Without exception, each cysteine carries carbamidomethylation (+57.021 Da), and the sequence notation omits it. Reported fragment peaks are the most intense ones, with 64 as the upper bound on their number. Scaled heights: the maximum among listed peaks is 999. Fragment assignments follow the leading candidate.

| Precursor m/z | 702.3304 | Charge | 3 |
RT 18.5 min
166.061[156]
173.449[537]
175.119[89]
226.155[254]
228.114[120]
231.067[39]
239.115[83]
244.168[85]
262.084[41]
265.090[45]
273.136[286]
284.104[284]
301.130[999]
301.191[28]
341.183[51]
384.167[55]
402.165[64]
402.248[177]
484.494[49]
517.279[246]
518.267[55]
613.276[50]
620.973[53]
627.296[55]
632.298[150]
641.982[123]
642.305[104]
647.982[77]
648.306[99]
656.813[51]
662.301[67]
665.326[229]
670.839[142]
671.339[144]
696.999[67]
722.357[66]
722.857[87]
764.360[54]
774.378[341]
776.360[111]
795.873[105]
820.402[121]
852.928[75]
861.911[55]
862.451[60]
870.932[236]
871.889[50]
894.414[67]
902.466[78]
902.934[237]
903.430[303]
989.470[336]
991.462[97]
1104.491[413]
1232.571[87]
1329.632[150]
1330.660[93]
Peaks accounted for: y1 at 175.119 | y3 at 402.248 | y4 at 517.279 | y5 at 632.298 | y7 at 774.378 | y9 at 989.470 | y10 at 1104.491 | y11 at 1232.571 | y12 at 1329.632 | y12²⁺ at 665.326 | y13²⁺ at 722.357 | y14²⁺ at 795.873 | y16²⁺ at 902.934 | y17³⁺ at 647.982 | b2 at 301.130 | b5 at 662.301 | y12-NH3²⁺ at 656.813 | y16-CH4SO²⁺ at 870.932 | y16-NH3²⁺ at 894.414 | b3-H2O at 384.167 | a2 at 273.136 | int(PK) at 226.155 | int(HT) at 239.115 | int(PKD) at 341.183 | int(DSQA) at 402.165 | y13²⁺ M+1 at 722.857 | y16²⁺ M+1 at 903.430
Call: YHTLM[Oxidation]NPKDSQAADDQVR (very strong, 99%)
Mods: oxidation on M5
Precursor mass error: +2.4 ppm
Explained intensity: 63%
Bonds covered: 13 of 17
From protein: Major outer membrane protein (HMPREF0397_1003, D5RCR8)
Residues: 115-132
Precursor neutral mass: 2103.969 Da
Specificity: one end was not made by the enzyme
Order not fixed by the main ion series: T3-L4, S10-Q11, Q16-V17

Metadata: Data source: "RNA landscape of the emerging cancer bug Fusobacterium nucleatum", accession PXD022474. organism=Fusobacterium nucleatum subsp. nucleatum ATCC 23726. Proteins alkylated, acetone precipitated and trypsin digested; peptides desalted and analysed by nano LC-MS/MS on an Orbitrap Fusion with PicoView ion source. Sample conditions: strain: ATCC 23726. Peptides were generated by digestion with trypsin. MS2 spectra: HCD, acquired on Orbitrap Fusion.